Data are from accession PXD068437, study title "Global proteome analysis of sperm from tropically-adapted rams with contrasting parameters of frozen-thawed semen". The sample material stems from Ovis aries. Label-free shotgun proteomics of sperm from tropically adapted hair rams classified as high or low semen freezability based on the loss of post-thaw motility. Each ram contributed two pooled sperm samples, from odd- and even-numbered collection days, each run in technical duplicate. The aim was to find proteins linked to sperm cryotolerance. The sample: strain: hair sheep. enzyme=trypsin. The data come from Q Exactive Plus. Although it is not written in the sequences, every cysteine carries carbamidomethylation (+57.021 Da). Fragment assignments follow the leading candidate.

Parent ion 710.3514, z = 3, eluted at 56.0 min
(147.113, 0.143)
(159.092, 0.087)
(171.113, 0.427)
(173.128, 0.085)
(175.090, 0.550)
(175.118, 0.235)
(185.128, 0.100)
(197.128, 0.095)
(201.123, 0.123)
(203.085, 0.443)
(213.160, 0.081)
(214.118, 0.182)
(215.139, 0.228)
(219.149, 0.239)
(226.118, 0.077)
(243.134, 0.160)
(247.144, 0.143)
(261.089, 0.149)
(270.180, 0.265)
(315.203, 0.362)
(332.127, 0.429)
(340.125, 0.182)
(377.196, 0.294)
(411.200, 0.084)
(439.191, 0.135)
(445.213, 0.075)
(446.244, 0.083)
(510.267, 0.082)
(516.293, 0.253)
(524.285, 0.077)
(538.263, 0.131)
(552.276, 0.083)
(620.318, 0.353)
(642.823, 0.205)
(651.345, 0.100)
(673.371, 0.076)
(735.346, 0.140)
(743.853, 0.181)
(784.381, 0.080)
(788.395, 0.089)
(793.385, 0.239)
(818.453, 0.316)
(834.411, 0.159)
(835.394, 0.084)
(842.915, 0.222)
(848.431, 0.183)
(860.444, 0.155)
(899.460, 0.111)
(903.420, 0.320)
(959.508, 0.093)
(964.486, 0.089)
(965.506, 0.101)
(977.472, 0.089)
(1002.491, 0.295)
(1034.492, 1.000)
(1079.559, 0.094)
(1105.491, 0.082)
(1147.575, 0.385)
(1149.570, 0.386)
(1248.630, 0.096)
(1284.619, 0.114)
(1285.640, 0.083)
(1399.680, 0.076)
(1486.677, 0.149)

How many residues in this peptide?
Length: 19 residues.

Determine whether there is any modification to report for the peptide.
No modification to report.

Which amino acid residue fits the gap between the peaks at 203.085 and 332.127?
gap=129.042; residue=glutamate (E); residue mass=129.043

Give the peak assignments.
y1 +R 175.118, y3 +MA 377.196, y5 +KD 620.318, y6 +D 735.346, y7 +L 848.431, y8 +E 977.472, y9 +G 1034.492, y10 +I 1147.575, y11^2+ +H 642.823, y13^2+ +SD 743.853, y14^2+ +V 793.385, y15^2+ +V 842.915, y16^2+ +I 899.460, b2 +AM 203.085, b3 +E 332.127, b4 +I 445.213, y14-H2O^2+ 784.381, y15-NH3^2+ 834.411, a2 175.090, internal IG 171.113, internal IV 213.160, internal EI-CO 215.139, internal EI 243.134, internal ME 261.089, internal SDH 340.125, internal VSDH 439.191

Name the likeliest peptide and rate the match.
AMEIVVSDHIGELDKDMAR
How sure: 0.99
Next best: none